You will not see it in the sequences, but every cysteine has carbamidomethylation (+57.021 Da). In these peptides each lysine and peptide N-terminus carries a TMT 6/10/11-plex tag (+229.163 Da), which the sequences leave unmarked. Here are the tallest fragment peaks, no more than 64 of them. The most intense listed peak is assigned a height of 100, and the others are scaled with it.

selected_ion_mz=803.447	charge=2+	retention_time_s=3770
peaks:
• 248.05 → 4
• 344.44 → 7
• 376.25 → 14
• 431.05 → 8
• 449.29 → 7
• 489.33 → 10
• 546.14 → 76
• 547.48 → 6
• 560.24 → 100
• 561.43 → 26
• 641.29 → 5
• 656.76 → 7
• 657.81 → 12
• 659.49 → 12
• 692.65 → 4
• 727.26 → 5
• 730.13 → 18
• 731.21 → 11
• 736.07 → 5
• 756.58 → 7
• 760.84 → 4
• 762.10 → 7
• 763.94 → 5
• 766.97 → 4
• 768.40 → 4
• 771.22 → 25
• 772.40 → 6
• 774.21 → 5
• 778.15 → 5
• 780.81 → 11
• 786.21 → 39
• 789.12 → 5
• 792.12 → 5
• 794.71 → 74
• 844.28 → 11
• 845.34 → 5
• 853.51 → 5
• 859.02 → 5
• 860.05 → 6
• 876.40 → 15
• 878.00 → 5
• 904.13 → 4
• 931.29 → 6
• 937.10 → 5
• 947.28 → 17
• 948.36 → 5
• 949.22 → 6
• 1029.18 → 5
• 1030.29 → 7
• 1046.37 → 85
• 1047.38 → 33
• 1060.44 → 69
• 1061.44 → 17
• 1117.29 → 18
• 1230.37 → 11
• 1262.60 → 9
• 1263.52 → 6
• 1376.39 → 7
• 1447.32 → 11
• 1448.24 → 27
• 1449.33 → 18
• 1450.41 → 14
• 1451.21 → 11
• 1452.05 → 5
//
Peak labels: 376.25 y1+ | 431.05 b2+ | 489.33 y2+ | 546.14 b3+ | 560.24 y3+ | 561.43 y3+ isotope | 641.29 b4-H2O+ | 659.49 b4+ | 730.13 b5+ | 731.21 b5+ isotope | 794.71 prec-H2O++ | 844.28 b6+ | 845.34 b6+ isotope | 876.40 y6+ | 931.29 b7+ | 947.28 y7+ | 948.36 y7+ isotope | 1029.18 b8-NH3+ | 1046.37 b8+ | 1047.38 b8+ isotope | 1060.44 y8+ | 1061.44 y8+ isotope | 1117.29 b9+ | 1230.37 b10+ | 1262.60 y10+ | 1263.52 y10+ isotope
First choice: NSDLANSDALK (confidence 99%)
Modified residues: only the fixed ones | Molecular formula: C62[13C]8H118N16[15N]2O24 | Theoretical neutral mass: 1604.8775 Da | Explained intensity: 67% | Bonds covered: 10 of 10 | Measured neutral mass: 1604.879 Da | Order not shown by the fragments: none

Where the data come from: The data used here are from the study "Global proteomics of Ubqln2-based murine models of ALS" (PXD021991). Species listed for the study: Homo sapiens and Mus musculus. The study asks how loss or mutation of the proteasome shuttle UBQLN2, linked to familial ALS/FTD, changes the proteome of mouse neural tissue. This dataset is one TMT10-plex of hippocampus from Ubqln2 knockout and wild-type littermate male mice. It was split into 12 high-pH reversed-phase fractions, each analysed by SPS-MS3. Experimental condition: material: hippocampus; tmt channels: Ubqln2 knockout and wild type littermates mixed; method: TMT10-plex SPS-MS3, Orbitrap Fusion; fraction: 12. The proteins had been digested by trypsin. Which fragmentation method? CID. Fragment tolerance: 0.5 m/z.